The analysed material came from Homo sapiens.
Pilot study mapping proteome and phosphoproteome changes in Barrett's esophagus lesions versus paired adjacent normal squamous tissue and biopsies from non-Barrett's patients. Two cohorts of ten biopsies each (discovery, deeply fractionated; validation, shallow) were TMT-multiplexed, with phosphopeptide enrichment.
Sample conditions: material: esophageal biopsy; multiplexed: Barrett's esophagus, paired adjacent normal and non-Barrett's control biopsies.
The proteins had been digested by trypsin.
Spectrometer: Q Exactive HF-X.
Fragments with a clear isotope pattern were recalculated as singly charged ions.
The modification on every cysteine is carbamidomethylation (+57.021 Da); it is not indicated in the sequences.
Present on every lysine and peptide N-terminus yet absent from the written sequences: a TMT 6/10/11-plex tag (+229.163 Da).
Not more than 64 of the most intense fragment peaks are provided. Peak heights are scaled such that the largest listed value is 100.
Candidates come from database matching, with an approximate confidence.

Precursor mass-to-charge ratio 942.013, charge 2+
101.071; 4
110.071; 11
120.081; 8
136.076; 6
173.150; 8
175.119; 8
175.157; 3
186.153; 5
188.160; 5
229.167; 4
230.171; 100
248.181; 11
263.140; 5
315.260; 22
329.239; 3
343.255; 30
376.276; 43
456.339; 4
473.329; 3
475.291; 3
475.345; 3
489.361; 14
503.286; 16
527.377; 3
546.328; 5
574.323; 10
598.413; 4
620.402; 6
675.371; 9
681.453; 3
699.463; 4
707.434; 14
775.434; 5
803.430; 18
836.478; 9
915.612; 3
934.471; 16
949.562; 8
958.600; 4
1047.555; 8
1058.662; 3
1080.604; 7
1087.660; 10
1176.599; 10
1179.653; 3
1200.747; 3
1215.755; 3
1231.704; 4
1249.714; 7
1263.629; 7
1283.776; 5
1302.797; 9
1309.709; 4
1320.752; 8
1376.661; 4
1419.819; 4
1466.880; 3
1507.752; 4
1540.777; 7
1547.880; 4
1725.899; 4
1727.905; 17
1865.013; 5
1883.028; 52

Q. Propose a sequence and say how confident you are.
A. {"ICATQMLESMIK": "confident"}

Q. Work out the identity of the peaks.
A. y1 at 376.276; y2 at 489.361; y3 at 620.402; y4 at 707.434; y5 at 836.478; y6 at 949.562; y7 at 1080.604; y9 at 1309.709; y11 at 1540.777; b1 at 343.255; b2 at 503.286; b3 at 574.323; b4 at 675.371; b5 at 803.430; b6 at 934.471; b7 at 1047.555; b8 at 1176.599; b9 at 1263.629; b11 at 1507.752; b10-H2O at 1376.661; a1 at 315.260; a3 at 546.328; a5 at 775.434; precursor at 1883.028; Q immonium at 101.071; tag ion at 230.171

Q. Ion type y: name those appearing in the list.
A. y1, y2, y3, y4, y5, y6, y7, y9 and y11.